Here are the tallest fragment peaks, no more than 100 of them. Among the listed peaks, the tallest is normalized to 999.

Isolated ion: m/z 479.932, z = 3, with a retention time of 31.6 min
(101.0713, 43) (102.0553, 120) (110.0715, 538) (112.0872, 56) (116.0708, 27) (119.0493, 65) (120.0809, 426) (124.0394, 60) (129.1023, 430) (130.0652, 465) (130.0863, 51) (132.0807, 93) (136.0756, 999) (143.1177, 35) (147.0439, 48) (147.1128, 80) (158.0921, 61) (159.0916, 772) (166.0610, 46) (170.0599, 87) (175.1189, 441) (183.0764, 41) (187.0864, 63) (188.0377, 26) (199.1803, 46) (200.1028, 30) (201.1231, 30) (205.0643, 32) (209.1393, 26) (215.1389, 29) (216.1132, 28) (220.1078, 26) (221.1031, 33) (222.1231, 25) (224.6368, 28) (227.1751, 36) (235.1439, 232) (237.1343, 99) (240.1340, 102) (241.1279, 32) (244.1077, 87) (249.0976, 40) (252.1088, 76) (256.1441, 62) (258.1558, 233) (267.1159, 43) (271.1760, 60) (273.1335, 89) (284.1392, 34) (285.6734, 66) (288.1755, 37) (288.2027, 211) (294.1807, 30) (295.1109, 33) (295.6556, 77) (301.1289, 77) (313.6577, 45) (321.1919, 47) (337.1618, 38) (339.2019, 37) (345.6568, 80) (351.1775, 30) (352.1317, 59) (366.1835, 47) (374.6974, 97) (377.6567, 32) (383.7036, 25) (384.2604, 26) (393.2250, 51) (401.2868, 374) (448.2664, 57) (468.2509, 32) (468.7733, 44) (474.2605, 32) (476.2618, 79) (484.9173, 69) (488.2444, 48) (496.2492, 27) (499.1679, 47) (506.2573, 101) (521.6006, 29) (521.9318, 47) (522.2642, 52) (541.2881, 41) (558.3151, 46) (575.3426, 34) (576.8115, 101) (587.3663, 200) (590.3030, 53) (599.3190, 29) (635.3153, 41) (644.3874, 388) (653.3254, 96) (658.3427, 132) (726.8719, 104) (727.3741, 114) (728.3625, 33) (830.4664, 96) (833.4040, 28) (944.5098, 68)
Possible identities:
1. EKVHNWGWLLR (0.99)
Chemical formula: C68H100N20O15 | Share of listed intensity explained: 38% | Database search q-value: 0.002 | Taxon: Thermoclostridium stercorarium | Measured neutral mass: 1436.774 Da | Stretches of unproven order: E1-V3
Explained peaks:
mz,ion
102.06,a1
110.07,H immonium
112.09,R-NH3 immonium
158.09,y1-NH3
159.09,W immonium
175.12,y1
240.13,b2-H2O
271.18,y2-NH3
285.67,y4-NH3++
288.20,y2
295.66,b5-H2O++
339.20,b3-H2O
351.18,internal-VHN
384.26,y3-NH3
401.29,y3
476.26,b4-H2O
541.29,y8++
587.37,y4
590.30,b5-H2O
644.39,y5
830.47,y6
833.40,b7-H2O
944.51,y7
Likely interfering peptide: M[+15.9949]FGM[+15.9949]PWFTETR, 3+, precursor 478.88. Ions: b2 295.11, b3 352.13, b4 499.17, y4 506.26, y5 653.33

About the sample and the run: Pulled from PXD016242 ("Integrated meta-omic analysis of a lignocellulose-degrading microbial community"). Sample details: organism: SEM1b microbial consortium (Ruminiclostridium thermocellum, Coprothermobacter proteolyticus, Methanothermobacter thermautotrophicus and others); material: cells from culture; medium: spruce cellulose medium; time: 23 h. Protease: trypsin. The instrument in this experiment was Q Exactive; ions were fragmented by HCD.